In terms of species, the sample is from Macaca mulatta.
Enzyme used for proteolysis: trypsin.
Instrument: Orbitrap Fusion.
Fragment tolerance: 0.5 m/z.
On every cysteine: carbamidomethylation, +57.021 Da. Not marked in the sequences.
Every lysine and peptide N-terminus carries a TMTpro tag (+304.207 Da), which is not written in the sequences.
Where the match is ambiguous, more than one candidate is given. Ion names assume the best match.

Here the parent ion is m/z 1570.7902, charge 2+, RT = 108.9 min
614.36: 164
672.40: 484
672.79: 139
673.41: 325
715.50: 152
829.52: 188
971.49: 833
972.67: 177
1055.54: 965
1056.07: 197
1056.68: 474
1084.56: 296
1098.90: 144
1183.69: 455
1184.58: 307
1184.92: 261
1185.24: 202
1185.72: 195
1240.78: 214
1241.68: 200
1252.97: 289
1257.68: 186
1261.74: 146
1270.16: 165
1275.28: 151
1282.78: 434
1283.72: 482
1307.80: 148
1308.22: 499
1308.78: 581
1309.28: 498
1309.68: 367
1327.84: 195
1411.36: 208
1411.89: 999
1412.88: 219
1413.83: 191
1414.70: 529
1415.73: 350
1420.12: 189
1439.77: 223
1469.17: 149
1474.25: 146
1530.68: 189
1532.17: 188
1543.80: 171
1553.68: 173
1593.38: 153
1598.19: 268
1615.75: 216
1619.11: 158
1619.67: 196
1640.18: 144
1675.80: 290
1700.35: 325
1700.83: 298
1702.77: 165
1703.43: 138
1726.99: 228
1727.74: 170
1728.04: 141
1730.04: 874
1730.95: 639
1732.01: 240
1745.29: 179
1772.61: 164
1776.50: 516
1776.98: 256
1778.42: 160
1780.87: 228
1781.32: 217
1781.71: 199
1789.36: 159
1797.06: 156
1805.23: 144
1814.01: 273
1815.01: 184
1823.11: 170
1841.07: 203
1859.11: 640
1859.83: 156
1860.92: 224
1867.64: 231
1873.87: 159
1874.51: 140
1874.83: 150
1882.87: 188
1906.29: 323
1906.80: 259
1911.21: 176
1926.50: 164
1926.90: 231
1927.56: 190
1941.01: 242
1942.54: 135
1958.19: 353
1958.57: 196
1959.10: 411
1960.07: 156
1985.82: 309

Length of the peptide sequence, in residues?
Peptide length = 22 residues.

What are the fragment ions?
614.36 = y2; 672.40 = b3; 715.50 = y3; 829.52 = y4; 971.49 = b6; 972.67 = b6 M+1; 1055.54 = y6; 1084.56 = b7; 1183.69 = y7 or b8; 1240.78 = y8; 1241.68 = y8 M+1; 1282.78 = b9; 1327.84 = y9; 1411.89 = b10; 1412.88 = b10 M+1; 1414.70 = y10; 1415.73 = y10 M+1; 1543.80 = y11; 1726.99 = b12; 1730.04 = y12; 1730.95 = y12 M+1; 1814.01 = b13; 1815.01 = b13 M+1; 1859.11 = y13; 1958.19 = y14

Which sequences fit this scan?
- GFYPSDIVVEWESSGQPENTYK (prob. 99%)

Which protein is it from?
IGHG1*03 (IGHG1, A0AA48P936), residues 256 to 277; it is shared, with other genes numbering 2.

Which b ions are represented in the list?
b3, b6, b7, b9, b10, b12 and b13.